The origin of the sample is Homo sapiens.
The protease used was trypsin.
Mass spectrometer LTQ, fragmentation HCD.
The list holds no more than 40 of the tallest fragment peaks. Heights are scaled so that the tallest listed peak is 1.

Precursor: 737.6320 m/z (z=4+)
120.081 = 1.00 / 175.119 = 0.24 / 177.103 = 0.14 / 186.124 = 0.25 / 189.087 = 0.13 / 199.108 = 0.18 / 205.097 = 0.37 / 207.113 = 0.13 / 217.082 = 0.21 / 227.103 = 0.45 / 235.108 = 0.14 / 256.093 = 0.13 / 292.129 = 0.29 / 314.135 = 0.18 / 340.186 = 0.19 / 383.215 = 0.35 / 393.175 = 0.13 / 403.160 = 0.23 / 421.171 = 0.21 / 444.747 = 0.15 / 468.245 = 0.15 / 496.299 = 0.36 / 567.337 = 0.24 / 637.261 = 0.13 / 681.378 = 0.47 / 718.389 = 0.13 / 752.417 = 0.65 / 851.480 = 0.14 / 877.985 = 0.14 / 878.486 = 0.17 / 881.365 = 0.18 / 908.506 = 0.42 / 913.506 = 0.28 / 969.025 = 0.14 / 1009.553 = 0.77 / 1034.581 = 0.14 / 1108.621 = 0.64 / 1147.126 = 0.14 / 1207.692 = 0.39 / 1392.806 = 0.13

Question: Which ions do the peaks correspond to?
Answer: 120.08 is imm. F | 175.12 is y1 | 177.10 is a2 | 189.09 is int. SE-CO | 199.11 is int. PE-CO | 205.10 is b2 | 207.11 is int. FS-CO | 217.08 is int. SE | 227.10 is int. PE | 235.11 is int. FS | 292.13 is b3 | 314.14 is int. SPE | 340.19 is int. PEL | 383.22 is y3 | 393.18 is a4 | 403.16 is b4-H2O | 421.17 is b4 | 468.25 is int. PELQ | 496.30 is y4 | 567.34 is y5 | 637.26 is b6-H2O | 681.38 is y6 | 752.42 is y7 | 851.48 is y8 | 877.99 is y16^2 | 878.49 is y16^2 iso1 | 881.37 is b8 | 908.51 is y9 | 913.51 is y17^2 | 969.03 is y18-NH3^2 | 1009.55 is y10 | 1108.62 is y11 | 1147.13 is y21^2 | 1207.69 is y12 | 1392.81 is y13

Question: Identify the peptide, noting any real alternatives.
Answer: FGSEFSPELQASFQK(cam)VVTGVANALAHR (fairly confident)